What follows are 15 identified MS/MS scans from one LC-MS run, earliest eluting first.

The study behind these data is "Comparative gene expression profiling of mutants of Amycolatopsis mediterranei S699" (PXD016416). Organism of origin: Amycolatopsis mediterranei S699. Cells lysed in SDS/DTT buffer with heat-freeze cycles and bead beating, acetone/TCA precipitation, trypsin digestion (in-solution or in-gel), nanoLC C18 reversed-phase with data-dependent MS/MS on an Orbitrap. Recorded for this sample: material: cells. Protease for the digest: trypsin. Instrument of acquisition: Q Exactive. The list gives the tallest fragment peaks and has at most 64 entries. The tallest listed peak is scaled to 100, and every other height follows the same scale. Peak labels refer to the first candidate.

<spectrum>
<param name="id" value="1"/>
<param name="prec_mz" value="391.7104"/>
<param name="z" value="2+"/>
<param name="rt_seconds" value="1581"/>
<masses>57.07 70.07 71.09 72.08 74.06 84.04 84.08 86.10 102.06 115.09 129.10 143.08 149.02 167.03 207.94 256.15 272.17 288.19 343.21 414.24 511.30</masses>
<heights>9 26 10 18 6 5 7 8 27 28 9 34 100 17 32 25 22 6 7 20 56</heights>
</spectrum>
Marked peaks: [(511.30, "y5"), (143.08, "b2"), (115.09, "a2"), (102.06, "imm(E)"), (70.07, "imm(P)"), (256.15, "y5++"), (272.17, "y2"), (414.24, "y4"), (343.21, "y3"), (84.04, "imm(E-H2O)")]
Match: AAEPAAPR [near certain, 99%]
Elemental formula: C33H55N11O11
Error: -2.6 ppm
Neutral mass: 781.406 Da
Residues whose order the peaks leave open: P7-R8

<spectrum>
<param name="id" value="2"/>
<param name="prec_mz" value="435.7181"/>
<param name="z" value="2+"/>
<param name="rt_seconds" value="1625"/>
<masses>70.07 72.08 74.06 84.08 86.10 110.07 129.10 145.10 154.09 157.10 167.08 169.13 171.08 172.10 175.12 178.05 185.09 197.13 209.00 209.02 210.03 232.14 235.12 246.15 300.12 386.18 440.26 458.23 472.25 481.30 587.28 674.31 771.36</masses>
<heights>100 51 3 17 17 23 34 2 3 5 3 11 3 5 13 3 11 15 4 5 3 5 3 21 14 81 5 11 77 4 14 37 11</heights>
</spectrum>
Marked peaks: [(70.07, "imm(P)"), (386.18, "y7++"), (472.25, "y4"), (72.08, "imm(V)"), (674.31, "y6"), (246.15, "y2"), (197.13, "b2"), (587.28, "y5"), (300.12, "PSD internal"), (175.12, "y1"), (771.36, "y7"), (169.13, "a2"), (185.09, "PS internal"), (157.10, "PS-CO internal"), (167.08, "PS-H2O internal")]
Match: VPSDPEAR [near certain, 99%]
Elemental formula: C36H59N11O14
Error: -3.0 ppm
Neutral mass: 869.422 Da
Residues whose order the peaks leave open: P5-E6

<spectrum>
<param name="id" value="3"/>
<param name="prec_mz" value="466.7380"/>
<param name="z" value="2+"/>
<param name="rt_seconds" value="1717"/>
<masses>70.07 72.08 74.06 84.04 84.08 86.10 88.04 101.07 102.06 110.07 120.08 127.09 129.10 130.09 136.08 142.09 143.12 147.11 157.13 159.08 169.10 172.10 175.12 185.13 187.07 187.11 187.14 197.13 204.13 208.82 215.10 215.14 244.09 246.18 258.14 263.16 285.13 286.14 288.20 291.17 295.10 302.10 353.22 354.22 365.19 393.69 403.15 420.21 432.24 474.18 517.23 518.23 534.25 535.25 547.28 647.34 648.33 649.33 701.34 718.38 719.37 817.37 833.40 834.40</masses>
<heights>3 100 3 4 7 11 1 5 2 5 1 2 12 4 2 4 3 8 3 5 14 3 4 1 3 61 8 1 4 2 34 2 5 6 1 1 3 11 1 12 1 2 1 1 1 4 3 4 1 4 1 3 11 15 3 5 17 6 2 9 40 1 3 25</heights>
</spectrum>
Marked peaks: [(72.08, "imm(V)"), (187.11, "a2"), (215.10, "b2"), (291.17, "y3"), (129.10, "y1-H2O"), (86.10, "imm(L/I)"), (534.25, "y5"), (286.14, "b3"), (718.38, "y7"), (147.11, "y1"), (84.08, "imm(K-NH3)"), (244.09, "NE internal"), (159.08, "DA-CO internal"), (647.34, "y6"), (130.09, "y1-NH3"), (420.21, "y4"), (204.13, "y2"), (84.04, "imm(E-H2O)"), (157.13, "AL-CO internal"), (187.07, "DA internal"), (833.40, "y8"), (701.34, "y7-NH3"), (102.06, "imm(E)"), (517.23, "y5-NH3"), (88.04, "imm(D)"), (258.14, "a3"), (185.13, "AL internal")]
Match: VDALNESGK [near certain, 99%]
Elemental formula: C38H65N11O16
Error: +0.4 ppm
Neutral mass: 931.461 Da
Residues whose order the peaks leave open: none

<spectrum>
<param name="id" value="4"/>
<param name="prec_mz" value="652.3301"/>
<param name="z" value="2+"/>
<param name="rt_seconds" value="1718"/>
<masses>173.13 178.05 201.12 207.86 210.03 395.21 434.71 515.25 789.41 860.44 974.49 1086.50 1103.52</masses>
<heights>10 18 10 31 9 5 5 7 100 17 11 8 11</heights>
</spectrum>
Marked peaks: [(789.41, "y7"), (860.44, "y8"), (974.49, "y9"), (1103.52, "y10"), (173.13, "a2"), (201.12, "b2"), (1086.50, "y10-NH3"), (515.25, "b5"), (395.21, "y7++")]
Match: VTENAPSTESLR [very likely, 90%]
Elemental formula: C53H90N16O22
Error: +3.1 ppm
Neutral mass: 1302.646 Da
Residues whose order the peaks leave open: V1-T2, P6-R12

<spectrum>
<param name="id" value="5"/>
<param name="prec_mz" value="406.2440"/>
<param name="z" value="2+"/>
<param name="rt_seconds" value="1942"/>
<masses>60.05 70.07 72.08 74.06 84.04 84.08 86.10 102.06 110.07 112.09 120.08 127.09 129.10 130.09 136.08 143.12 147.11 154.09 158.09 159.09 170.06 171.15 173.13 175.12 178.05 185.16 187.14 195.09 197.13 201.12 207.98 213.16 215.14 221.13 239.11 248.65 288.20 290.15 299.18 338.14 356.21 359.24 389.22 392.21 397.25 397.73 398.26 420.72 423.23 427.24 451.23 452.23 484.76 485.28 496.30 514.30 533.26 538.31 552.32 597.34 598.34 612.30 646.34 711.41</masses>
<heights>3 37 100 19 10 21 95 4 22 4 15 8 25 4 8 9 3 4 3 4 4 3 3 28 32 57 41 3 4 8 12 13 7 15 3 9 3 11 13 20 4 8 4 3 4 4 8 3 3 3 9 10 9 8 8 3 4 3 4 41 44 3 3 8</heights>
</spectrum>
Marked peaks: [(86.10, "imm(L/I)"), (597.34, "y5"), (187.14, "a2"), (175.12, "y1"), (110.07, "imm(H)"), (74.06, "a1"), (299.18, "y5++"), (248.65, "y4++"), (359.24, "y3"), (496.30, "y4"), (215.14, "b2"), (197.13, "b2-H2O"), (112.09, "imm(R-NH3)"), (423.23, "ITHA internal"), (158.09, "y1-NH3")]
Match: TITHALR [very likely, 90%]
Elemental formula: C35H62N12O10
Error: +2.8 ppm
Neutral mass: 810.473 Da
Residues whose order the peaks leave open: T1-I2, A5-L6

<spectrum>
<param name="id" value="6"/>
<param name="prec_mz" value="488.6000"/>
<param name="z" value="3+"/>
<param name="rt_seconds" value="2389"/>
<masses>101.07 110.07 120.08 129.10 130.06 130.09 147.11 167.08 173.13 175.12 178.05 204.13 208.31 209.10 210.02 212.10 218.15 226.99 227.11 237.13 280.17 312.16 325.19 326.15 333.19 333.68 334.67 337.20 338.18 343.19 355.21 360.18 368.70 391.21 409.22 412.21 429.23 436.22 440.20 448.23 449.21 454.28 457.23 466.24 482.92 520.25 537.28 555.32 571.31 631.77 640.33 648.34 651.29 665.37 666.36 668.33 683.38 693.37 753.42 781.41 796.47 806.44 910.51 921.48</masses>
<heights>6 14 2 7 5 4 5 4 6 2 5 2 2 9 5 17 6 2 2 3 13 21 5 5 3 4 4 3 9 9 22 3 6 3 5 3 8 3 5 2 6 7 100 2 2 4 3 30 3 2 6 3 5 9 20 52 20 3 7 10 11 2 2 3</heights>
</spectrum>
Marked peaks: [(457.23, "b3"), (668.33, "b5"), (555.32, "y5"), (355.21, "y3"), (666.36, "y6-NH3"), (683.38, "y6"), (212.10, "NP internal"), (110.07, "imm(H)"), (796.47, "y7"), (781.41, "b6"), (209.10, "HA internal"), (338.18, "y3-NH3"), (343.19, "b2"), (665.37, "y6-H2O"), (429.23, "a3"), (129.10, "y1-H2O"), (753.42, "a6"), (454.28, "y4"), (218.15, "y2"), (640.33, "a5"), (101.07, "imm(Q)"), (147.11, "y1"), (440.20, "b3-NH3"), (325.19, "PNI internal"), (409.22, "TVHA internal"), (326.15, "b5-NH3++"), (651.29, "b5-NH3"), (334.67, "b5++"), (130.09, "y1-NH3"), (333.68, "y6-NH3++"), (337.20, "y3-H2O"), (391.21, "b6++"), (333.19, "y6-H2O++"), (237.13, "VH internal"), (910.51, "y8"), (482.92, "precursor-NH3+++"), (466.24, "QTVH internal")]
Match: RWNPNIQTVHAK [near certain, 99%]
Elemental formula: C65H102N22O17
Error: -0.8 ppm
Neutral mass: 1462.778 Da
Residues whose order the peaks leave open: R1-W2

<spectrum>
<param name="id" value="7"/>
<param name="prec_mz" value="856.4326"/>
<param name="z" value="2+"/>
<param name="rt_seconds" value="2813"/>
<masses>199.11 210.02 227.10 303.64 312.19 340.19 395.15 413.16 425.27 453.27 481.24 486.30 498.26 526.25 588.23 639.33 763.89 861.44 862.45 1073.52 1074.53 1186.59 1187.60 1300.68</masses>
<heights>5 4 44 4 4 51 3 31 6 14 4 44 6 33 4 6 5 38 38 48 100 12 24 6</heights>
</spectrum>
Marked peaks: [(340.19, "PEI internal"), (1073.52, "y9"), (227.10, "PE internal"), (486.30, "y4"), (862.45, "y7 13C"), (861.44, "y7"), (526.25, "b5"), (413.16, "b4"), (453.27, "PEII internal"), (1186.59, "y10"), (639.33, "b6"), (498.26, "a5"), (199.11, "PE-CO internal"), (588.23, "PDPYD internal"), (395.15, "b4-H2O")]
Match: DAPEIIPDPYDPNKK [very likely, 90%]
Elemental formula: C77H118N18O26
Error: +2.4 ppm
Neutral mass: 1710.851 Da
Residues whose order the peaks leave open: D1-E4, P7-D8, P9-D11, P12-K15

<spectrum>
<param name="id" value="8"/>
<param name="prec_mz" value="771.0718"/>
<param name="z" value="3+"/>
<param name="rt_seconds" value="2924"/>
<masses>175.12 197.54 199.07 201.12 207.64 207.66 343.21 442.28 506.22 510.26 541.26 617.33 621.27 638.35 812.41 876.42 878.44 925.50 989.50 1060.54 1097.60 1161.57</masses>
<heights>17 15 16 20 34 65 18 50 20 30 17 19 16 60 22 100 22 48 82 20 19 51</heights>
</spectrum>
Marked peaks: [(876.42, "y8"), (989.50, "y9"), (1161.57, "y11"), (442.28, "y4"), (925.50, "y9-CH4SO"), (1060.54, "y10"), (541.26, "b5"), (175.12, "y1")]
Match: QPVSEPLQTGITAIDAM[Oxidation]TPIGR [very likely, 90%]
Elemental formula: C99H167N27O34S
Error: +2.0 ppm
Neutral mass: 2310.194 Da
Residues whose order the peaks leave open: Q1-E5, P6-I11, D15-T18, P19-G21

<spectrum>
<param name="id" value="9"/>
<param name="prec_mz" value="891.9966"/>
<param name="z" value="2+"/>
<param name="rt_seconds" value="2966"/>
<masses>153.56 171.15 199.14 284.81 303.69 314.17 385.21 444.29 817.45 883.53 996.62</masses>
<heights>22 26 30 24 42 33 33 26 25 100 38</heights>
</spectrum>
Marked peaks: [(883.53, "y8"), (996.62, "y9"), (199.14, "b2"), (444.29, "y4"), (171.15, "a2")]
Match: VVLDAEC[Carbamidomethyl]LPQTIAVVR [very likely, 90%]
Elemental formula: C78H135N21O24S
Error: +4.3 ppm
Neutral mass: 1781.979 Da
Residues whose order the peaks leave open: L3-C7, P9-I12, A13-R16

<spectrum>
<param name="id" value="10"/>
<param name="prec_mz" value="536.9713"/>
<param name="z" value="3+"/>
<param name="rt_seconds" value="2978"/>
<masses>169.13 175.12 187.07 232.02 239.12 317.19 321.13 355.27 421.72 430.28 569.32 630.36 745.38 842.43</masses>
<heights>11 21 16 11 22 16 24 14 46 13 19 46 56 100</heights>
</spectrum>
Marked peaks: [(842.43, "y8"), (745.38, "y7"), (630.36, "y6"), (421.72, "y8++"), (175.12, "y1"), (569.32, "b6"), (317.19, "y3"), (430.28, "y4")]
Match: LGLVGEVVPDAELAAR [very likely, 90%]
Elemental formula: C71H121N19O23
Error: +2.4 ppm
Neutral mass: 1607.892 Da
Residues whose order the peaks leave open: L1-E6, A11-E12

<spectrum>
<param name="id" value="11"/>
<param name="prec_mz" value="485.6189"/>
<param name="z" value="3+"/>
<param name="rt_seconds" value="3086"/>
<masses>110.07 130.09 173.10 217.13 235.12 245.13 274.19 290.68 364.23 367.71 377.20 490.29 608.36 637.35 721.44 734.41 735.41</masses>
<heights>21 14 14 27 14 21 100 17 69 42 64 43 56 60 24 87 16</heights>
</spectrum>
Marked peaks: [(734.41, "y6"), (364.23, "b3"), (377.20, "y3"), (637.35, "y5"), (608.36, "b5"), (490.29, "y4"), (367.71, "y6++"), (217.13, "PF-CO internal"), (721.44, "b6"), (110.07, "imm(H)"), (245.13, "PF internal"), (235.12, "HP internal"), (130.09, "y1-NH3")]
Match: LLHPFIPFITEK [near certain, 99%]
Elemental formula: C73H111N15O16
Error: +1.1 ppm
Neutral mass: 1453.835 Da
Residues whose order the peaks leave open: L1-H3, P4-F5, T10-K12

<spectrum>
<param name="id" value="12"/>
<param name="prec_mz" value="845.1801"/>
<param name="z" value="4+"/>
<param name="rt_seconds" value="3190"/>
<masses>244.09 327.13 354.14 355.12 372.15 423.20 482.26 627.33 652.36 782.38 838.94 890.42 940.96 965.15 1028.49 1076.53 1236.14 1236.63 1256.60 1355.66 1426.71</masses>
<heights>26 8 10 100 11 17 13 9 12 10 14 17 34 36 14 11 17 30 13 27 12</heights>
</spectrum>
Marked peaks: [(355.12, "b3-NH3"), (965.15, "y27+++"), (1355.66, "y12"), (244.09, "b2"), (1236.14, "y23++"), (423.20, "PSTH internal"), (1028.49, "y9"), (838.94, "y15++"), (482.26, "y4"), (1256.60, "y11"), (1426.71, "y13"), (652.36, "y6"), (372.15, "b3"), (782.38, "y14++"), (354.14, "b3-H2O")]
Match: QDQLPSTHPIAADIVDLHAVEVNFDGITYAK [very likely, 90%]
Elemental formula: C151H233N39O49
Error: -0.8 ppm
Neutral mass: 3376.691 Da
Residues whose order the peaks leave open: Q1-D2, P5-H8, P9-D16, E21-V22, N23-D25, G26-I27, T28-K31

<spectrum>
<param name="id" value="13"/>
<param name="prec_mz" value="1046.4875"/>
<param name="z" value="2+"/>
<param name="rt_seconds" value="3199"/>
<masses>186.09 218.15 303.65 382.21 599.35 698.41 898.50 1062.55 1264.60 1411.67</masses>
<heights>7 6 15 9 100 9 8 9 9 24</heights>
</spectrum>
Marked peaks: [(599.35, "y6"), (698.41, "y7"), (382.21, "VPAN internal"), (898.50, "y9"), (186.09, "b2"), (218.15, "y2")]
Match: ANYSM[Oxidation]VFDSYAEVPANVAK [very likely, 90%]
Elemental formula: C93H138N22O31S
Error: -0.7 ppm
Neutral mass: 2090.960 Da
Residues whose order the peaks leave open: A1-N2, Y3-Y10, A11-E12, P14-V17, A18-K19

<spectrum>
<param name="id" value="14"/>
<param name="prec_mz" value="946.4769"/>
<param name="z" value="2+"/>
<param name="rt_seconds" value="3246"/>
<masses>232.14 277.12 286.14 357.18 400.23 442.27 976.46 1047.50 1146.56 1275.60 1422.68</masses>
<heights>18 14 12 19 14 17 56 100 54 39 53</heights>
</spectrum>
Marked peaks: [(1047.50, "y10"), (976.46, "y9"), (1146.56, "y11"), (1422.68, "y13"), (1275.60, "y12"), (357.18, "b4"), (232.14, "y2"), (277.12, "FE internal"), (286.14, "LDG internal")]
Match: ALDGLFEVASETAQLDGR [very likely, 90%]
Elemental formula: C81H130N22O30
Error: +3.7 ppm
Neutral mass: 1890.939 Da
Residues whose order the peaks leave open: A1-G4, S10-D16, G17-R18

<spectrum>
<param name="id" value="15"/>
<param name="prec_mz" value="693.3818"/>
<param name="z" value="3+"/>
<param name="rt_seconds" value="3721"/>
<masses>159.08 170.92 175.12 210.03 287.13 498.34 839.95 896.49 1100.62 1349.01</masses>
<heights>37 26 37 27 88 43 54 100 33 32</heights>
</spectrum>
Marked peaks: [(896.49, "y17++"), (287.13, "b3"), (839.95, "y16++"), (498.34, "y4"), (159.08, "b2"), (175.12, "y1"), (1100.62, "y10")]
Match: TGQLAELAGHTTEASLPILR [very likely, 90%]
Elemental formula: C90H152N26O30
Error: +3.3 ppm
Neutral mass: 2077.124 Da
Residues whose order the peaks leave open: T1-G2, A5-H10, T11-L16, P17-L19